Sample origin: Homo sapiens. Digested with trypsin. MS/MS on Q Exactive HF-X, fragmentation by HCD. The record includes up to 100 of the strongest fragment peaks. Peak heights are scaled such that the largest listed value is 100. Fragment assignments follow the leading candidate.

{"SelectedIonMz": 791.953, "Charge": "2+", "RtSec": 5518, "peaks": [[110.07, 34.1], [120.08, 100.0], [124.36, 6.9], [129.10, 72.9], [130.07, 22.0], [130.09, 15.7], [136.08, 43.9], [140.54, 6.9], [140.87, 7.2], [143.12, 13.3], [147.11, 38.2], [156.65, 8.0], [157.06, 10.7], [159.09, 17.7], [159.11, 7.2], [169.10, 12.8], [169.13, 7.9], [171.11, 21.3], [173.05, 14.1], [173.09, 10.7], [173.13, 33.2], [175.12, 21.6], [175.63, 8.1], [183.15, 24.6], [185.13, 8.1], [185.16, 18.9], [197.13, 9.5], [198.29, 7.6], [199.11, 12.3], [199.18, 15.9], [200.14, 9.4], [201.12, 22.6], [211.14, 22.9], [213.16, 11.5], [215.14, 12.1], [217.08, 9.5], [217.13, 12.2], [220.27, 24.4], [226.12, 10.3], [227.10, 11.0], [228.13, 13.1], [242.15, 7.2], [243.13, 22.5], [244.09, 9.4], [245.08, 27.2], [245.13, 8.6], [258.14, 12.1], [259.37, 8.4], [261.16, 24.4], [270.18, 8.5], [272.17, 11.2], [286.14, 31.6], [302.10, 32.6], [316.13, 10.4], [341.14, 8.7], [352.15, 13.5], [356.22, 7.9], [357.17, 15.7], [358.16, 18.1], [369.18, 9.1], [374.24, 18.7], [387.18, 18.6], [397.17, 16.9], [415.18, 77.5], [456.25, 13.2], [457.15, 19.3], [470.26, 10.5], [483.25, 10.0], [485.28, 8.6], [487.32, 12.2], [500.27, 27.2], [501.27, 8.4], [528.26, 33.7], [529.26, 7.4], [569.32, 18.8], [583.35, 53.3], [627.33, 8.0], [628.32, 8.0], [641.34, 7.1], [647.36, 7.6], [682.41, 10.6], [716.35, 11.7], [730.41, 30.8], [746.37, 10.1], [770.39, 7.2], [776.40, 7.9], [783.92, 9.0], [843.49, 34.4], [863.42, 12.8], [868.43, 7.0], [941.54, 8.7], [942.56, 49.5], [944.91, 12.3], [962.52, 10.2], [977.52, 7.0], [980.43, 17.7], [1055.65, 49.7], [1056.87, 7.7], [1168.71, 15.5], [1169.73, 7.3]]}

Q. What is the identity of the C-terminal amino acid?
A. Lysine, K.

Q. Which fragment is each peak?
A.
147.11,y1+
261.16,y2+
374.24,y3+
487.32,y4+
730.41,y6+
843.49,y7+
942.56,y8+
1055.65,y9+
1168.71,y10+
171.11,b2+
286.14,b3+
415.18,b4+
528.26,b5+
641.34,b6+
129.10,y1-H2O+
130.09,y1-NH3+
397.17,b4-H2O+
143.12,a2+
258.14,a3+
387.18,a4+
500.27,a5+
302.10,internal GDE
356.22,internal EII
357.17,internal INE
358.16,internal DEI
456.25,internal VINE
470.26,internal INEL

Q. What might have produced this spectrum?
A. IGDEIIVINELLNK
Estimated confidence: 0.99
Other possibilities: none in contention

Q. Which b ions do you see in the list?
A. b2, b3, b4, b5 and b6.

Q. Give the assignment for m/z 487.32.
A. m/z 487.32 is y4+: the last 4 residues (LLNK), charge 1+.

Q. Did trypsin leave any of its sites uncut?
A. It has none.

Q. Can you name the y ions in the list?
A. y1, y2, y3, y4, y6, y7, y8, y9 and y10.